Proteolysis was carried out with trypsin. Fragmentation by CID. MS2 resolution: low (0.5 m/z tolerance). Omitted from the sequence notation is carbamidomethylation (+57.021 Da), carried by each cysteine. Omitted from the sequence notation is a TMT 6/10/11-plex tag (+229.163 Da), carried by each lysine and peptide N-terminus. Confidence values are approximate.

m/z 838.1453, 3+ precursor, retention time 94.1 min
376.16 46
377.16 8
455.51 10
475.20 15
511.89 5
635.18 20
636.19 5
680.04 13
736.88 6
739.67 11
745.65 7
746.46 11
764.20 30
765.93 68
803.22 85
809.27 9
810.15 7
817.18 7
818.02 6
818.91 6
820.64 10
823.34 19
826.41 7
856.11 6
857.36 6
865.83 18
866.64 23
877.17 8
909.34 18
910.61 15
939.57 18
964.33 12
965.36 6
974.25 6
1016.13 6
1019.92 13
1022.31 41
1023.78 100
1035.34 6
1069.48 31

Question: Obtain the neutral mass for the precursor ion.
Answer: Taking the proton mass 1.00728 off the m/z and then multiplying by 3 gives 2511.414 Da.

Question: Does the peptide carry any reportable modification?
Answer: No.

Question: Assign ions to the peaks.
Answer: 376.16 -> y1 +K, 475.20 -> y2 +V, 635.18 -> y3 +C, 764.20 -> y4 +E, 877.17 -> y5 +L, 964.33 -> y6 +S, 1035.34 -> y7 +A, 745.65 -> y12²⁺, 909.34 -> b8, 1022.31 -> b9 +L, 739.67 -> b14²⁺, 939.57 -> b18²⁺, 1019.92 -> b19²⁺ +C, 1069.48 -> b20²⁺ +V, 736.88 -> y12-H2O²⁺, 765.93 -> b15-H2O²⁺, 809.27 -> b16-H2O²⁺, 865.83 -> b17-H2O²⁺, 377.16 -> y1+i, 636.19 -> y3+i

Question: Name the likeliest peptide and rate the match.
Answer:
1) AAGPGNLVLPGSLTASLECVK 99%